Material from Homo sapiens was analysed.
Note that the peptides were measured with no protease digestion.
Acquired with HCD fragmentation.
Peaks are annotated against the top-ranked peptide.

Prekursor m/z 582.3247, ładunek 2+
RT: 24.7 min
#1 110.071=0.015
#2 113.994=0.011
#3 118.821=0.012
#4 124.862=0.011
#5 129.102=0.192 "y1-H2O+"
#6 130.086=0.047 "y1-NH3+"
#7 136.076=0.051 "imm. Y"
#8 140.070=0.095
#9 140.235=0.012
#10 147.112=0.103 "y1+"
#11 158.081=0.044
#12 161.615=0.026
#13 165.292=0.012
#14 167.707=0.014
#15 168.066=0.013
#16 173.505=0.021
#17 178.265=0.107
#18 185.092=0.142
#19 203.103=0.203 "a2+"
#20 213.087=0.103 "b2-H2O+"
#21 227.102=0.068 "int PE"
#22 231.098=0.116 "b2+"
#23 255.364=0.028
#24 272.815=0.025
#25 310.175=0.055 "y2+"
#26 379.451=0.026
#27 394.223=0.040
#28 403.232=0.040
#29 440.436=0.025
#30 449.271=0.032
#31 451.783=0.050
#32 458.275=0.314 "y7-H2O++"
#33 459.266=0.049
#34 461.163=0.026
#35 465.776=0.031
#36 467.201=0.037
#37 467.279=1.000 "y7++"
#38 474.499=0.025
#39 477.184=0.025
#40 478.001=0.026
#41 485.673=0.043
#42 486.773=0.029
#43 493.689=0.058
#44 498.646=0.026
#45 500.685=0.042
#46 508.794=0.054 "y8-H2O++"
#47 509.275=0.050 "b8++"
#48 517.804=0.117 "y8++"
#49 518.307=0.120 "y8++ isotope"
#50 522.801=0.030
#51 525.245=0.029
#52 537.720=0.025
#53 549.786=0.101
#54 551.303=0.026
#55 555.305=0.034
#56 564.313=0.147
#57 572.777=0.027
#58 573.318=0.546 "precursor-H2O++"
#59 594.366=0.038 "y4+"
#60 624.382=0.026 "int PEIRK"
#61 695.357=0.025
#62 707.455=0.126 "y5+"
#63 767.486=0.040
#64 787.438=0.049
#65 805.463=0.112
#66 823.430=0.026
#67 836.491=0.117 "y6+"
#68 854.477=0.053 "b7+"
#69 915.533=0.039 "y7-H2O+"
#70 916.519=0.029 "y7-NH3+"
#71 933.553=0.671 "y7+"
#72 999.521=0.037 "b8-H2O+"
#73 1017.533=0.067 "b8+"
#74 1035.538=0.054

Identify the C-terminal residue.
K = lysine.

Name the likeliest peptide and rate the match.
* ETPEIRKYK - confident, 99%

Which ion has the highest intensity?
Assignment for m/z 467.279: y7++, i.e. the last 7 residues (PEIRKYK), charge 2+.